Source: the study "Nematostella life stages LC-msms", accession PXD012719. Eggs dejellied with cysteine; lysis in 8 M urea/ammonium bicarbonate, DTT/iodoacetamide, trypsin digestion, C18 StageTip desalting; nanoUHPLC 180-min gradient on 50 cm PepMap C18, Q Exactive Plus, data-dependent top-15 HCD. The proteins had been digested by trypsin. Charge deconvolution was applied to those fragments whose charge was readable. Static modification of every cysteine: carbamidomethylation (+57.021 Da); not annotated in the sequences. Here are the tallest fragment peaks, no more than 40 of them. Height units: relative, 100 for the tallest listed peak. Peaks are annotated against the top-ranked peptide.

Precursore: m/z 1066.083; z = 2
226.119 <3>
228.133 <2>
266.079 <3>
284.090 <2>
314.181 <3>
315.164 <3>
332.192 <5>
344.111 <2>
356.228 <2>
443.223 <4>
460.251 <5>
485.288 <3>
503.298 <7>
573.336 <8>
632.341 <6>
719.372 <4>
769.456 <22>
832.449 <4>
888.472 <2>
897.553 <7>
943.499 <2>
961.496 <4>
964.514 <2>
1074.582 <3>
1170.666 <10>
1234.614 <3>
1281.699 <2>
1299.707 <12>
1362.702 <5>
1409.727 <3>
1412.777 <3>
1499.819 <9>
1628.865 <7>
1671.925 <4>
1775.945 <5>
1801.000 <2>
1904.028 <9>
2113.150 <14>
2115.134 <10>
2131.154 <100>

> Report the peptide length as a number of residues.
Residue count: 18.

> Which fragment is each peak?
332.192 is y3 +QGK, 460.251 is y4 +Q, 573.336 is y5 +L, 769.456 is y7 +PV, 897.553 is y8 +K, 1170.666 is y10 +LC, 1299.707 is y11 +E, 1412.777 is y12 +L, 1499.819 is y13 +S, 1628.865 is y14 +E, 1775.945 is y15 +F, 888.472 is y15(2+), 1904.028 is y16 +K, 228.133 is b2 +LN, 356.228 is b3 +K, 503.298 is b4 +F, 632.341 is b5 +E, 719.372 is b6 +S, 832.449 is b7 +L, 961.496 is b8 +E, 1074.582 is b9 +L, 1234.614 is b10 +C, 1362.702 is b11 +K, 1671.925 is b14 +PVL, 964.514 is b16(2+) +QQ, 314.181 is y3-18, 315.164 is y3-17, 443.223 is y4-17, 1281.699 is y11-18, 485.288 is b4-18, 943.499 is b8-18, 2131.154 is parent

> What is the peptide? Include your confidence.
LNKFESLELCKPVLQQGK
Match probability: 0.99

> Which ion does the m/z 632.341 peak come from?
Peak m/z 632.341 -> b5: the first 5 residues (LNKFE), charge 1+.